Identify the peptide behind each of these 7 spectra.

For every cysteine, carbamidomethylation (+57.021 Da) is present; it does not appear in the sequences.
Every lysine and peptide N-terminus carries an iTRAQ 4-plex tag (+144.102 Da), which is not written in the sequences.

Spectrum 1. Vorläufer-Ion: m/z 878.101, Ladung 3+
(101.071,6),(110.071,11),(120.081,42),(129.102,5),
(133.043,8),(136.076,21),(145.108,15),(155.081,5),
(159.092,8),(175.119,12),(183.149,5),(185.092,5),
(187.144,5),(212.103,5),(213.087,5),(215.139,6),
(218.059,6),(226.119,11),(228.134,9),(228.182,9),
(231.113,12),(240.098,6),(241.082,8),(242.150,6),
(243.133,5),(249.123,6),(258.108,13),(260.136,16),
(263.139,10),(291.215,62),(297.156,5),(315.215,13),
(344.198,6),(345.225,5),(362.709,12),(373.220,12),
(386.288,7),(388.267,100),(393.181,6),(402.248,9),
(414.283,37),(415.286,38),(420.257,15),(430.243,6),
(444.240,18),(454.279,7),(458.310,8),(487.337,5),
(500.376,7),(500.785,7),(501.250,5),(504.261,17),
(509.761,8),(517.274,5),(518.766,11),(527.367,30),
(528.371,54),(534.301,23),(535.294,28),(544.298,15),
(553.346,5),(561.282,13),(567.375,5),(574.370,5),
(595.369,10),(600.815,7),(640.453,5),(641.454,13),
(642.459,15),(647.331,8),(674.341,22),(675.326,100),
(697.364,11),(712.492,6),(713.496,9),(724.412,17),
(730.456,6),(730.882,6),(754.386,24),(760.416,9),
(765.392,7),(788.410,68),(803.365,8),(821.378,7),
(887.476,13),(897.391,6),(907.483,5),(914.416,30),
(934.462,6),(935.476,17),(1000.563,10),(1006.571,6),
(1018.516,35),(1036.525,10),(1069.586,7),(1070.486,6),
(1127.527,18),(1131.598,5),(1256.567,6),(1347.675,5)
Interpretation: DIMGNIFTLVQEGGVCGYNEK, 99%
PTMs: only the fixed ones
Backbone bonds with an ion: 16 of 20
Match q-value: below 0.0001
Protein's organism: Mus musculus
Assignments:
m/z 291.215: y1
m/z 420.257: y2
m/z 534.301: y3
m/z 697.364: y4
m/z 754.386: y5
m/z 914.416: y6
m/z 1127.527: y9
m/z 1256.567: y10
m/z 260.136: b1
m/z 373.220: b2
m/z 504.261: b3
m/z 561.282: b4
m/z 675.326: b5
m/z 788.410: b6
m/z 935.476: b7
m/z 1036.525: b8
m/z 402.248: y2-H2O
m/z 517.274: y3-NH3
m/z 897.391: y6-NH3
m/z 1018.516: b8-H2O
m/z 1131.598: b9-H2O
m/z 345.225: a2
m/z 647.331: a5
m/z 760.416: a6
m/z 907.483: a7
m/z 187.144: int TL-CO
m/z 215.139: int TL
m/z 218.059: int CG
m/z 228.134: int NI
m/z 231.113: int FT-H2O
m/z 240.098: int QE-H2O
m/z 249.123: int FT
m/z 258.108: int QE
m/z 101.071: imm Q
m/z 120.081: imm F
m/z 133.043: imm C(cam)
m/z 136.076: imm Y
m/z 145.108: intact tag

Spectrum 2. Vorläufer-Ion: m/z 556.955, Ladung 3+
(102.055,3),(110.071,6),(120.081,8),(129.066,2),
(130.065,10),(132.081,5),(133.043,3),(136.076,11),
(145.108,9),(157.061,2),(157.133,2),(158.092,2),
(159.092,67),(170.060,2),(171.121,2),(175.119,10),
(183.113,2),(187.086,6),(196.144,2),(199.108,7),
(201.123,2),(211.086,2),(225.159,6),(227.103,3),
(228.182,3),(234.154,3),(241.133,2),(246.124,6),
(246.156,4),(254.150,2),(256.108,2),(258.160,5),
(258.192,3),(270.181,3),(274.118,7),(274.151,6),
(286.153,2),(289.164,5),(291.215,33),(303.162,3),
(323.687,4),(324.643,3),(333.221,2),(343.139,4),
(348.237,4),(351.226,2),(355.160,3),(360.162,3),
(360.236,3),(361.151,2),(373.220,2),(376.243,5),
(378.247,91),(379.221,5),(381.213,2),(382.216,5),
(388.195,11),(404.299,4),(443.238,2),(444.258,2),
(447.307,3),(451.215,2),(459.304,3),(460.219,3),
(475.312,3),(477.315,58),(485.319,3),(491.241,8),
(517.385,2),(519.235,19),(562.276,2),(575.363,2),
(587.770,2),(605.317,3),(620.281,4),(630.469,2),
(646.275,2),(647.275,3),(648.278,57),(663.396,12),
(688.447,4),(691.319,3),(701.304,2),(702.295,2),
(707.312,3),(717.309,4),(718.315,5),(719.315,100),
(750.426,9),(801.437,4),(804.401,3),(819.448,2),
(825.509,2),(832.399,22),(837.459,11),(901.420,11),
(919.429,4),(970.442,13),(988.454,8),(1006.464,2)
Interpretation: ENMEAISSWVSK, 99%
PTMs: only the fixed ones
Backbone bonds with an ion: 11 of 11
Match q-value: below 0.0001
Protein's organism: Mus musculus
Assignments:
m/z 291.215: y1
m/z 378.247: y2
m/z 477.315: y3
m/z 663.396: y4
m/z 750.426: y5
m/z 837.459: y6
m/z 274.151: b1
m/z 388.195: b2
m/z 519.235: b3
m/z 648.278: b4
m/z 719.315: b5
m/z 832.399: b6
m/z 919.429: b7
m/z 1006.464: b8
m/z 360.236: y2-H2O
m/z 459.304: y3-H2O
m/z 323.687: y4-NH3 2+
m/z 819.448: y6-H2O
m/z 701.304: b5-H2O
m/z 702.295: b5-NH3
m/z 901.420: b7-H2O
m/z 988.454: b8-H2O
m/z 246.156: a1
m/z 491.241: a3
m/z 620.281: a4
m/z 691.319: a5
m/z 804.401: a6
m/z 183.113: int IS-H2O
m/z 201.123: int IS
m/z 246.124: int SW-CO
m/z 256.108: int SW-H2O
m/z 258.160: int WV-CO
m/z 274.118: int SW
m/z 286.153: int WV
m/z 343.139: int SSW-H2O
m/z 361.151: int SSW
m/z 460.219: int SSWV
m/z 102.055: imm E
m/z 159.092: imm W
m/z 145.108: intact tag

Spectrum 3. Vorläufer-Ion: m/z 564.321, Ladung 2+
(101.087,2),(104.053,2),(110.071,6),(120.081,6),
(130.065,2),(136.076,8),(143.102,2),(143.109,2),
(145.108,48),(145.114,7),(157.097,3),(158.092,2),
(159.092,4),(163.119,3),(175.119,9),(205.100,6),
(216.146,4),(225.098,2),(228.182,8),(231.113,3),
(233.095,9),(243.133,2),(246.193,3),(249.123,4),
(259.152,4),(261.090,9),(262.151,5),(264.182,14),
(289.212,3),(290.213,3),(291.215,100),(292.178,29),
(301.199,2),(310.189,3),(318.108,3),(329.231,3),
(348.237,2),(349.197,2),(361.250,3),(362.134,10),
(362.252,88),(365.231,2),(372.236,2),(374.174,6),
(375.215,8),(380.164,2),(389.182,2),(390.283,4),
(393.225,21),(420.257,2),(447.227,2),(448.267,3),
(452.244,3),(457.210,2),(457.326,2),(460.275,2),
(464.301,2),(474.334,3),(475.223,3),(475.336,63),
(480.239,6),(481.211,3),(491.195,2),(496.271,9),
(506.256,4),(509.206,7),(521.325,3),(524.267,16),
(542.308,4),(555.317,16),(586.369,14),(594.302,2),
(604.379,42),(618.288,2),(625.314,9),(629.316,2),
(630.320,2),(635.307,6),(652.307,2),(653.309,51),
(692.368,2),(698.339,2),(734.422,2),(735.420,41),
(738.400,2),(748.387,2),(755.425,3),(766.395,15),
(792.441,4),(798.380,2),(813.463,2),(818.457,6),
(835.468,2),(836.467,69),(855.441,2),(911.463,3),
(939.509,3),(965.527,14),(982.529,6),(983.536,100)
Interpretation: FTMELAK, 99%
PTMs: only the fixed ones
Backbone bonds with an ion: 6 of 6
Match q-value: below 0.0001
Protein's organism: Mus musculus
Assignments:
m/z 291.215: y1
m/z 362.252: y2
m/z 475.336: y3
m/z 604.379: y4
m/z 735.420: y5
m/z 836.467: y6
m/z 292.178: b1
m/z 393.225: b2
m/z 524.267: b3
m/z 653.309: b4
m/z 766.395: b5
m/z 457.326: y3-H2O
m/z 586.369: y4-H2O
m/z 818.457: y6-H2O
m/z 375.215: b2-H2O
m/z 506.256: b3-H2O
m/z 748.387: b5-H2O
m/z 264.182: a1
m/z 365.231: a2
m/z 496.271: a3
m/z 625.314: a4
m/z 738.400: a5
m/z 555.317: p-H2O 2+
m/z 205.100: int TM-CO
m/z 233.095: int TM
m/z 243.133: int EL
m/z 261.090: int ME
m/z 374.174: int MEL
m/z 475.223: int TMEL
m/z 104.053: imm M
m/z 120.081: imm F
m/z 145.108: intact tag

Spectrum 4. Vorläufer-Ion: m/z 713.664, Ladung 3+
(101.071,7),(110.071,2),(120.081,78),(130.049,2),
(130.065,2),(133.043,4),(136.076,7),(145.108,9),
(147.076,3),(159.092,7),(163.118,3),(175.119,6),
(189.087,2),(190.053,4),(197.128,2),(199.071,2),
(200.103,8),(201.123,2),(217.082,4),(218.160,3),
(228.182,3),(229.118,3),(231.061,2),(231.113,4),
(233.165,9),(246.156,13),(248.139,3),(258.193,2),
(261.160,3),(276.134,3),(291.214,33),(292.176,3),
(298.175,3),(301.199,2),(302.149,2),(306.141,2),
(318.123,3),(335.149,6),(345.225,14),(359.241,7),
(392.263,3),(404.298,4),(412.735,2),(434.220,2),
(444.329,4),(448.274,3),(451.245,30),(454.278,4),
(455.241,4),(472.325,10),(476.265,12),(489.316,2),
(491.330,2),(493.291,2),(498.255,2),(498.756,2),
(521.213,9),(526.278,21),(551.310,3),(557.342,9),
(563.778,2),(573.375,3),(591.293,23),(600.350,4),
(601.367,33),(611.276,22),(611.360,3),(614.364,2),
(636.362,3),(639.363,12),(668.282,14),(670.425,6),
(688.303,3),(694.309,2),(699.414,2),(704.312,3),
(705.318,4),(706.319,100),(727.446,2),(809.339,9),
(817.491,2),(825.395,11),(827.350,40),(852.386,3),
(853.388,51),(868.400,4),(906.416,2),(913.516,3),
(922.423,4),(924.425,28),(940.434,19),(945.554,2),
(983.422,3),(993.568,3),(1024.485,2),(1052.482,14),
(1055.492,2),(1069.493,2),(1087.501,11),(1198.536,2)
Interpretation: TVMDDFAQFLDTCCK, 99%
PTMs: only the fixed ones
Backbone bonds with an ion: 13 of 14
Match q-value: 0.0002
Protein's organism: Mus musculus
Assignments:
m/z 291.214: y1
m/z 451.245: y2
m/z 611.276: y3
m/z 306.141: y3 2+
m/z 827.350: y5
m/z 940.434: y6
m/z 1087.501: y7
m/z 246.156: b1
m/z 345.225: b2
m/z 476.265: b3
m/z 591.293: b4
m/z 706.319: b5
m/z 853.388: b6
m/z 924.425: b7
m/z 1052.482: b8
m/z 434.220: y2-NH3
m/z 694.309: y4-H2O
m/z 809.339: y5-H2O
m/z 922.423: y6-H2O
m/z 1069.493: y7-H2O
m/z 1198.536: y8-NH3
m/z 688.303: b5-H2O
m/z 906.416: b7-H2O
m/z 218.160: a1
m/z 448.274: a3
m/z 825.395: a6
m/z 1024.485: a8
m/z 189.087: int DT-CO
m/z 199.071: int DT-H2O
m/z 200.103: int AQ
m/z 201.123: int LD-CO
m/z 217.082: int DT
m/z 229.118: int LD
m/z 231.061: int DD
m/z 233.165: int FL-CO
m/z 248.139: int QF-CO
m/z 261.160: int FL
m/z 276.134: int QF
m/z 101.071: imm Q
m/z 120.081: imm F
m/z 133.043: imm C(cam)
m/z 145.108: intact tag

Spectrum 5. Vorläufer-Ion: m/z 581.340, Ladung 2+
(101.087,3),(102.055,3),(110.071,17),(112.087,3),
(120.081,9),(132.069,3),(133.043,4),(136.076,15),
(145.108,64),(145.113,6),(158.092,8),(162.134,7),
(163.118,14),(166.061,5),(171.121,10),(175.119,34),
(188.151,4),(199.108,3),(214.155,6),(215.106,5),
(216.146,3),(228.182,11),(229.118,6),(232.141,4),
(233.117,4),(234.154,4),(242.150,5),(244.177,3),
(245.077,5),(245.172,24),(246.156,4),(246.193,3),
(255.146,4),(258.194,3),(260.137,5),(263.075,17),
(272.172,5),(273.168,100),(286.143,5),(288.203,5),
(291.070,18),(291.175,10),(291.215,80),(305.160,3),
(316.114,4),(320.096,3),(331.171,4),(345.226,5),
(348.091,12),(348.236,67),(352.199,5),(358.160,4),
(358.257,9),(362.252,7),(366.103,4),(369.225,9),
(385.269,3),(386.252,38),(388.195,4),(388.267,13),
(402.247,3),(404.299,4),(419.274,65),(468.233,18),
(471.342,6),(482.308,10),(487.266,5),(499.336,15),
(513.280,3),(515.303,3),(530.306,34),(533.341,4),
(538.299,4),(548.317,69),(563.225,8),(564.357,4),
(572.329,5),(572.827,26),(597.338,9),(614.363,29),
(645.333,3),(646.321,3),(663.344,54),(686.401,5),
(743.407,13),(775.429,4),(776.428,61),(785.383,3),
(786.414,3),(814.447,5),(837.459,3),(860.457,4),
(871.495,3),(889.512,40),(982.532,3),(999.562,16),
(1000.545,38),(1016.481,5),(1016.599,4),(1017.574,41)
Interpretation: QILDEAGK, 99%
PTMs: only the fixed ones
Backbone bonds with an ion: 7 of 7
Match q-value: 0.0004
Protein's organism: Mus musculus
Assignments:
m/z 291.215: y1
m/z 348.236: y2
m/z 419.274: y3
m/z 548.317: y4
m/z 663.344: y5
m/z 776.428: y6
m/z 889.512: y7
m/z 273.168: b1
m/z 386.252: b2
m/z 499.336: b3
m/z 614.363: b4
m/z 743.407: b5
m/z 814.447: b6
m/z 402.247: y3-NH3
m/z 530.306: y4-H2O
m/z 645.333: y5-H2O
m/z 646.321: y5-NH3
m/z 871.495: y7-H2O
m/z 369.225: b2-NH3
m/z 482.308: b3-NH3
m/z 597.338: b4-NH3
m/z 245.172: a1
m/z 358.257: a2
m/z 471.342: a3
m/z 572.329: p-H2O 2+
m/z 572.827: p-NH3 2+
m/z 229.118: int LD
m/z 245.077: int DE
m/z 316.114: int DEA
m/z 358.160: int LDE
m/z 102.055: imm E
m/z 145.108: intact tag

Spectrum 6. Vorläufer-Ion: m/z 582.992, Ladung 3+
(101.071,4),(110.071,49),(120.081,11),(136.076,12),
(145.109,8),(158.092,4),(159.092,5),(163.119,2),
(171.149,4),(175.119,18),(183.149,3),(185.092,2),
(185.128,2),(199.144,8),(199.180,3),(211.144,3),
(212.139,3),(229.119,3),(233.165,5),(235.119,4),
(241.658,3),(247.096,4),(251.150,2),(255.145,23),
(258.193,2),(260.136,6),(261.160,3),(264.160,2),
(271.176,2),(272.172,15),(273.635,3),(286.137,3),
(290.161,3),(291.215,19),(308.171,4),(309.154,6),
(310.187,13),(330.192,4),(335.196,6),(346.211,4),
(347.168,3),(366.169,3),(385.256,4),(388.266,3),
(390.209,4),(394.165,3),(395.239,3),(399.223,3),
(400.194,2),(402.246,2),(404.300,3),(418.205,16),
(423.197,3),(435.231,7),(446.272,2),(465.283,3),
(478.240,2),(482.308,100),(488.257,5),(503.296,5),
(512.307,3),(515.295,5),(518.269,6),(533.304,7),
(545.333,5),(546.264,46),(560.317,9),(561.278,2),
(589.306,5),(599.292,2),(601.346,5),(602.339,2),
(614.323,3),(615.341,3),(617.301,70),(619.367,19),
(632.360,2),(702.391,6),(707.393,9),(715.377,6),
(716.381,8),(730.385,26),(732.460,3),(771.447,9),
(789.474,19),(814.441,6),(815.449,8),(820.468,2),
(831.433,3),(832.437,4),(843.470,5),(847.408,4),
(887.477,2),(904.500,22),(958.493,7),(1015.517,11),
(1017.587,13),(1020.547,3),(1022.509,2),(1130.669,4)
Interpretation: DSAQALLDGLHPLPR, 99%
PTMs: only the fixed ones
Backbone bonds with an ion: 14 of 14
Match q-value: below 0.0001
Protein's organism: Mus musculus
Assignments:
m/z 175.119: y1
m/z 272.172: y2
m/z 385.256: y3
m/z 482.308: y4
m/z 241.658: y4 2+
m/z 619.367: y5
m/z 310.187: y5 2+
m/z 789.474: y7
m/z 395.239: y7 2+
m/z 904.500: y8
m/z 1017.587: y9
m/z 1130.669: y10
m/z 260.136: b1
m/z 347.168: b2
m/z 418.205: b3
m/z 546.264: b4
m/z 617.301: b5
m/z 730.385: b6
m/z 843.470: b7
m/z 958.493: b8
m/z 1015.517: b9
m/z 158.092: y1-NH3
m/z 255.145: y2-NH3
m/z 465.283: y4-NH3
m/z 602.339: y5-NH3
m/z 887.477: y8-NH3
m/z 400.194: b3-H2O
m/z 599.292: b5-H2O
m/z 390.209: a3
m/z 518.269: a4
m/z 589.306: a5
m/z 702.391: a6
m/z 183.149: int PL-CO
m/z 185.128: int AL
m/z 211.144: int PL
m/z 229.119: int LD
m/z 235.119: int HP
m/z 251.150: int LH
m/z 286.137: int LDG
m/z 308.171: int GLH
m/z 399.223: int LLDG
m/z 423.197: int DGLH
m/z 101.071: imm Q
m/z 110.071: imm H
m/z 145.109: intact tag

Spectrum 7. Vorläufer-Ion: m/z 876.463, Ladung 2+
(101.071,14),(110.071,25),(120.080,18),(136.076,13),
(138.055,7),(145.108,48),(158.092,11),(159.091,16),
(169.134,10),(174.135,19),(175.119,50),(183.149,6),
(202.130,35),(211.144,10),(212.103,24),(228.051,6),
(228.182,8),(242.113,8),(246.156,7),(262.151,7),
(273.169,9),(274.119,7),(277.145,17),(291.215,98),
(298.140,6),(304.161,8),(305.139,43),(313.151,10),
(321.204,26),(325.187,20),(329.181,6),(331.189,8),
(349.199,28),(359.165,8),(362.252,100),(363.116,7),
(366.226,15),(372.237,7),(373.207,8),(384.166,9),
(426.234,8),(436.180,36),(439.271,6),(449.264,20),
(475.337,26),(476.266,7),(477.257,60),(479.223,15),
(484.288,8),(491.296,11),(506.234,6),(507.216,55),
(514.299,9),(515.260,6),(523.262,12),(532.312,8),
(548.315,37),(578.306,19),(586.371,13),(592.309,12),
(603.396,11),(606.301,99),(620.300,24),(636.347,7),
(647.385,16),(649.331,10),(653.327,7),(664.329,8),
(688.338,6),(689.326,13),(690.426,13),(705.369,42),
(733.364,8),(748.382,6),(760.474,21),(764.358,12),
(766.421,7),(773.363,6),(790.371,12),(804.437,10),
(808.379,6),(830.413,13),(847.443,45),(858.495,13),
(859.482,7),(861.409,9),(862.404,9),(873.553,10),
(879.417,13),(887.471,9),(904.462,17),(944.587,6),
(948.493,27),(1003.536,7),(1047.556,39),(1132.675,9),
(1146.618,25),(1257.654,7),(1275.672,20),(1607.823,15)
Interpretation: GFQEVVTPNIFNSR, 99%
PTMs: only the fixed ones
Backbone bonds with an ion: 11 of 13
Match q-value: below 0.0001
Protein's organism: Mus musculus
Assignments:
m/z 175.119: y1
m/z 262.151: y2
m/z 523.262: y4
m/z 636.347: y5
m/z 847.443: y7
m/z 948.493: y8
m/z 1047.556: y9
m/z 1146.618: y10
m/z 1275.672: y11
m/z 202.130: b1
m/z 349.199: b2
m/z 477.257: b3
m/z 606.301: b4
m/z 705.369: b5
m/z 804.437: b6
m/z 158.092: y1-NH3
m/z 359.165: y3-NH3
m/z 506.234: y4-NH3
m/z 733.364: y6-NH3
m/z 830.413: y7-NH3
m/z 1257.654: y11-H2O
m/z 331.189: b2-H2O
m/z 688.338: b5-NH3
m/z 887.471: b7-H2O
m/z 174.135: a1
m/z 321.204: a2
m/z 449.264: a3
m/z 578.306: a4
m/z 313.151: int TPN
m/z 325.187: int PNI
m/z 426.234: int TPNI
m/z 101.071: imm Q
m/z 120.080: imm F
m/z 145.108: intact tag

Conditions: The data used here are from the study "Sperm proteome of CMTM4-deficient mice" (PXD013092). This sample is of Mus musculus origin. Recorded for this sample: material: sperm; itraq mix: Cmtm4 knockout and wild type. The digestion used trypsin. Instrument for these spectra: Q Exactive.